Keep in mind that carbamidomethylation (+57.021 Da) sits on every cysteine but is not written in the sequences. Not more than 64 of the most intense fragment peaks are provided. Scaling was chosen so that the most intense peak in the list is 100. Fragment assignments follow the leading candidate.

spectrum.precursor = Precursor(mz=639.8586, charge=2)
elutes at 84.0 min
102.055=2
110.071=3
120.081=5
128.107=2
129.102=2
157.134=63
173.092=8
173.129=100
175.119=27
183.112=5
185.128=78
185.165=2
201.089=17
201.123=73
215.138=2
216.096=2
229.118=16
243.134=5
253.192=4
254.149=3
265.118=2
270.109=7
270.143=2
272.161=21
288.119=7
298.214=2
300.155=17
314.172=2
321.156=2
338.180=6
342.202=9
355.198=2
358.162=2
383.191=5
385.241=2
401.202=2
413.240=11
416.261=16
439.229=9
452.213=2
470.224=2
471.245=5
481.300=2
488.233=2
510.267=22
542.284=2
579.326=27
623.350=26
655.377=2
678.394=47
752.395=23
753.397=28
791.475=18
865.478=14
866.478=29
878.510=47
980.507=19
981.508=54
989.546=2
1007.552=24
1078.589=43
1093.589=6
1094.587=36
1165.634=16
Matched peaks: immonium E = 102.06; internal-LA-CO = 157.13; a2 = 173.13; y1 = 175.12; b2-H2O = 183.11; internal-LA = 185.13; b2 = 201.12; b3-H2O = 254.15; internal-AES-H2O = 270.11; b3 = 272.16; internal-AES = 288.12; internal-LAE = 314.17; b4-H2O = 383.19; b4 = 401.20; y4 = 416.26; b5-H2O = 470.22; b5 = 488.23; y5 = 579.33; y6 = 678.39; y7 = 791.48; y8 = 878.51; y9-H2O = 989.55; y9 = 1007.55; y10 = 1078.59
Candidates:
1. SLAESIVYGALR, 0.50
2. SIAESIVYGALR, 0.50
These differ only by I and L, which have the same mass.

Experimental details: The sample analysed here came from Microbacterium sp. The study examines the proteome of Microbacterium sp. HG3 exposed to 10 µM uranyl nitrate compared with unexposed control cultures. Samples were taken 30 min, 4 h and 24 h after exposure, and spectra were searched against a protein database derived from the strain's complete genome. The enzyme used for digestion was trypsin. Data were collected on Q Exactive HF.